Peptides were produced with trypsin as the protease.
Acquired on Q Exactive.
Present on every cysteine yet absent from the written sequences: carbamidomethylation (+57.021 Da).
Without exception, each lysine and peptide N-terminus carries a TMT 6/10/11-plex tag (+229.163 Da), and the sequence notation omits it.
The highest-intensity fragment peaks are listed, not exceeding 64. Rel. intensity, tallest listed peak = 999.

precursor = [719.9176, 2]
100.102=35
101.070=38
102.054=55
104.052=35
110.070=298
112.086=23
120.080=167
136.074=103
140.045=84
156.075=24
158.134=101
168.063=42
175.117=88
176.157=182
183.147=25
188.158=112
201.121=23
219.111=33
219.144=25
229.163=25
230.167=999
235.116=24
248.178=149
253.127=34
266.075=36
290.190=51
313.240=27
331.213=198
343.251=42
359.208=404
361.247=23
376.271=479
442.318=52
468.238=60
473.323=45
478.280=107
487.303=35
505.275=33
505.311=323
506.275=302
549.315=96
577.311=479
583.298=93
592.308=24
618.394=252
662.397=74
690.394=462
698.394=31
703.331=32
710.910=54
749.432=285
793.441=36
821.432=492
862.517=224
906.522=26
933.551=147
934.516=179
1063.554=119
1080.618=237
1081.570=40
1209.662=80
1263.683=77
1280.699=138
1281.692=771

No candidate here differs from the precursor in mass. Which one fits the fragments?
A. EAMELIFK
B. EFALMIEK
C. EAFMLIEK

Answer: B

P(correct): 0.99
Peaks accounted for:
230.167 tag ion
821.432 b5
577.311 b3
376.271 y1
690.394 b4
359.208 b1
505.311 y2
506.275 b2
749.432 y4
618.394 y3
1080.618 y7
862.517 y5
331.213 a1
934.516 b6
120.080 immonium F
933.551 y6
1063.554 b7
478.280 a2
549.315 a3
662.397 a4
102.054 immonium E
710.910 precursor-H2O^2+
793.441 a5
487.303 y2-H2O
104.052 immonium M
219.111 FA internal
906.522 a6